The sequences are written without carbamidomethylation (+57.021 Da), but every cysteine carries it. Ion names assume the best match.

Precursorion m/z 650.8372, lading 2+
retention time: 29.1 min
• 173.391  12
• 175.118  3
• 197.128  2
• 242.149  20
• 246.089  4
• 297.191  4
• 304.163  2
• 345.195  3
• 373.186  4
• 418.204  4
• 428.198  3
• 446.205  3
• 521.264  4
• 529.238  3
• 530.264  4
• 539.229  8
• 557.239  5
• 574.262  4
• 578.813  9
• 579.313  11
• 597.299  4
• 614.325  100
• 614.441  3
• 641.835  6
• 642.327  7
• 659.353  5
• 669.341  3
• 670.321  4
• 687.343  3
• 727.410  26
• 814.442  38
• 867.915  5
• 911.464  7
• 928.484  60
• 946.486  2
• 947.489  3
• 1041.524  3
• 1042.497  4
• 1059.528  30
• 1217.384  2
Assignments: y(1) at 175.118; y(2) at 304.163; y(3) at 418.204; y(5) at 614.325; y(6) at 727.410; y(7) at 814.442; y(8) at 928.484; y(9) at 1059.528; y(9)^2 at 530.264; b(3) at 242.149; b(4) at 373.186; b(6) at 574.262; b(7) at 687.343; y(5)-NH3 at 597.299; y(8)-NH3 at 911.464; y(9)-H2O at 1041.524; y(9)-NH3 at 1042.497; y(9)-H2O^2 at 521.264; b(6)-NH3 at 557.239; b(7)-H2O at 669.341; b(7)-NH3 at 670.321; a(4) at 345.195; a(7) at 659.353; precursor-H2O^2 at 641.835; precursor-NH3^2 at 642.327; PV internal at 197.128; MN internal at 246.089; IMNS internal at 446.205
Best match: AGIMNSLPVNER [firm]
Intensity explained: 84% | Cleavages seen: 8 of 11 | Protein match: Antiseptic resistance protein (qacA3, A0A0D8FUK7) | Residues: 420-431 | Organism: Ferrimicrobium acidiphilum

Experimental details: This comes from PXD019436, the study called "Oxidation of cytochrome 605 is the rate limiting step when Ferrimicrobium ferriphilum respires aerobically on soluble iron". The analysed material came from Ferrimicrobium acidiphilum DSM 19497. Recorded for this sample: run type: fraction series; strain: DSM 19497; material: cells; fraction: basic reverse phase fraction 09. Enzyme: trypsin. Fragmentation: HCD; instrument: Orbitrap Fusion.